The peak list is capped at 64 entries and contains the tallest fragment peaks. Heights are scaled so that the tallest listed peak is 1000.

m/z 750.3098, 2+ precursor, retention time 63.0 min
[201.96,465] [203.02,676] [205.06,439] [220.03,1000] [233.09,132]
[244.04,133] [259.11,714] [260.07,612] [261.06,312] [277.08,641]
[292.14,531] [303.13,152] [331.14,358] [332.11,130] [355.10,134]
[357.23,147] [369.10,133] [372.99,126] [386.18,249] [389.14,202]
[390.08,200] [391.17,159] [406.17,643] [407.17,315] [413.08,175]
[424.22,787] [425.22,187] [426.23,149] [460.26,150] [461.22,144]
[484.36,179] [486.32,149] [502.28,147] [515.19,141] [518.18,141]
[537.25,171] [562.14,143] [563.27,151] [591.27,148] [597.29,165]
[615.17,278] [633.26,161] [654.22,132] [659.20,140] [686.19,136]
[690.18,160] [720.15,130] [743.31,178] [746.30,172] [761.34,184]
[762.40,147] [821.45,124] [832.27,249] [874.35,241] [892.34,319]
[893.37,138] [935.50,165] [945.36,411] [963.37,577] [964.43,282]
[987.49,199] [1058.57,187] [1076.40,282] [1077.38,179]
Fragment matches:
220.03 → y2
277.08 → y3
424.22 → y4
537.25 → y5
203.02 → b2
331.14 → b4
720.15 → b7
892.34 → b9
963.37 → b10
1076.40 → b11
259.11 → y3-H2O
406.17 → y4-H2O
874.35 → b9-H2O
945.36 → b10-H2O
303.13 → a4
563.27 → a6
591.27 → b6 or y6-NH3
425.22 → y4+i
893.37 → b9+i
964.43 → b10+i
1077.38 → b11+i
Proposed peptide: AMGAMEEGDAIFGSN (99%)
Bonds covered: 8 of 14; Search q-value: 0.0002; Neutral mass: 1498.605 Da

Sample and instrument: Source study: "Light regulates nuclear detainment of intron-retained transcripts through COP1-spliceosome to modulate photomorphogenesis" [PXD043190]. The sample material stems from Arabidopsis thaliana. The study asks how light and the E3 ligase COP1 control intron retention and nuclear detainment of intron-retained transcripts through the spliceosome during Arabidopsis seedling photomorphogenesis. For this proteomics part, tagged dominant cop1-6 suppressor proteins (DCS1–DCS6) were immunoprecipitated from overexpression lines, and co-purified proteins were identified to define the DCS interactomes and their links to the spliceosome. Recorded for this sample: genotype: DCS6 overexpression (YFP tag); treatment: immunoprecipitation bait DCS6 (YFP tag). The proteins were cleaved with trypsin. Run on Orbitrap Fusion, fragmented with HCD. Fragment masses are of low resolution, good to about 0.5 m/z.